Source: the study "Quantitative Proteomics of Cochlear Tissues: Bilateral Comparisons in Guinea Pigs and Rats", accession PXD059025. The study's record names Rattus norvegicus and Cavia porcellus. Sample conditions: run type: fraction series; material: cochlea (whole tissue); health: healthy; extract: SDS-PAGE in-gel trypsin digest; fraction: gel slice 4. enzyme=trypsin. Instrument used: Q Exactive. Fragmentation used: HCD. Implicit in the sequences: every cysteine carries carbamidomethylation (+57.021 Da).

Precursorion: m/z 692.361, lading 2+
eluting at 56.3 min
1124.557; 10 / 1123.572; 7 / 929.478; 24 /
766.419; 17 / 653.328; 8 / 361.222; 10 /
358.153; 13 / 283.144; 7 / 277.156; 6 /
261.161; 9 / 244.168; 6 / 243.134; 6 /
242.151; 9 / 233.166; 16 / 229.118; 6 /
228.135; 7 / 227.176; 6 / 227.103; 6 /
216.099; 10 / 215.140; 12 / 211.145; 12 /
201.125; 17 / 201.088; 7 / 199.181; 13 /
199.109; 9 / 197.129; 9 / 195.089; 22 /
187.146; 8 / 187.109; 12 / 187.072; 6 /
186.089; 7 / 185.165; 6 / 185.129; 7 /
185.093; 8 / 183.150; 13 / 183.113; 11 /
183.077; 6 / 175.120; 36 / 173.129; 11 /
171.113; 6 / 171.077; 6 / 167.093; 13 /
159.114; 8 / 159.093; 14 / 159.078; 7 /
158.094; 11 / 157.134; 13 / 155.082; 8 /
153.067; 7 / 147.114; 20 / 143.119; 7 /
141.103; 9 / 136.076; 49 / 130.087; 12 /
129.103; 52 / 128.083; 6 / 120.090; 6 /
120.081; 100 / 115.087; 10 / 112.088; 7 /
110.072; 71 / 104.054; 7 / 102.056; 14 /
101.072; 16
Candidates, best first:
* FIGHYLYEVSR, 0.99
Mods: none
Calculated monoisotopic mass: 1382.6983 Da
Matched intensity: 54%
Cleavages seen: 6 of 10
From protein: Albumin (ALB, Q6WDN9)
Residues: 158-168
Taxon: Cavia porcellus
Stretches of unproven order: F1-I2, G3-H4, Y7-E8, V9-S10
Annotated peaks:
- 102.06: E immonium
- 110.07: H immonium
- 112.09: R-NH3 immonium
- 120.08: F immonium
- 136.08: Y immonium
- 143.12: IG-CO internal
- 158.09: y(1)-NH3
- 159.11: VS-CO internal
- 167.09: GH-CO internal
- 171.11: IG internal
- 175.12: y(1)
- 187.11: VS internal
- 195.09: GH internal
- 201.13: EV-CO internal
- 229.12: EV internal
- 233.17: a(2)
- 261.16: b(2)
- 277.16: YL internal
- 358.15: GHY internal
- 361.22: y(3)
- 653.33: y(5)
- 766.42: y(6)
- 929.48: y(7)